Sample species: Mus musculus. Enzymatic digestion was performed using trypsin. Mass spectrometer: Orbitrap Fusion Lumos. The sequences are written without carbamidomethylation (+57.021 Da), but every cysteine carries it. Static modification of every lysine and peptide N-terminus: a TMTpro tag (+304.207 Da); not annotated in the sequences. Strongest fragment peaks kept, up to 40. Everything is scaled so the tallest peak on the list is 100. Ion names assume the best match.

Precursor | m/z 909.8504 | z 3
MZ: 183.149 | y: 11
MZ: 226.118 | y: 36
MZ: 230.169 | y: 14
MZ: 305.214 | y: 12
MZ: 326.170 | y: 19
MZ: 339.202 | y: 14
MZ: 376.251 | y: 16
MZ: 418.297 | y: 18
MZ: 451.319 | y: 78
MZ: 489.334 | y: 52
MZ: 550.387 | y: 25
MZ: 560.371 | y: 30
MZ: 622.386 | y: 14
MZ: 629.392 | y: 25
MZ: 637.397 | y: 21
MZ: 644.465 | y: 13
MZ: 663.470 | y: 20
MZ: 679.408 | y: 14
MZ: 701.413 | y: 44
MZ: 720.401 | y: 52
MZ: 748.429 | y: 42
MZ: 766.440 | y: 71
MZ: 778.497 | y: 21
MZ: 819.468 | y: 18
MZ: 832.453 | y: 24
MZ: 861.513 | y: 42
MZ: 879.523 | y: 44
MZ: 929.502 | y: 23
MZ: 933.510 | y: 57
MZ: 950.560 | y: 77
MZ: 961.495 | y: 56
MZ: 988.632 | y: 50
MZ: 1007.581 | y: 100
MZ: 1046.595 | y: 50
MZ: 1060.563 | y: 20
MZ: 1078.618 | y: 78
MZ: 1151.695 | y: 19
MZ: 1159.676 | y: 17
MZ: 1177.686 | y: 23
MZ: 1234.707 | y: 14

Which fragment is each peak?
m/z 451.32: y1 +K
m/z 637.40: y2 +W
m/z 766.44: y3 +E
m/z 929.50: y4 +Y
m/z 418.30: b1 +L
m/z 489.33: b2 +A
m/z 560.37: b3 +A
m/z 720.40: b4 +C
m/z 819.47: b5 +V
m/z 933.51: b6 +N
m/z 1046.60: b7 +L
m/z 1159.68: b8 +I
m/z 748.43: y3-H2O
m/z 339.20: int IPQ
m/z 305.21: cleaved tag

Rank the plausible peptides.
1. LAACVNLIPQITSIYEWK, probability 99%

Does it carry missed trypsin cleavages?
The peptide contains none.

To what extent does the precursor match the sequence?
Theoretical m/z = 909.8515, thus error = -1.2 ppm.

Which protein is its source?
Protein CutA (Cuta, Q9CQ89), residues 91 to 108.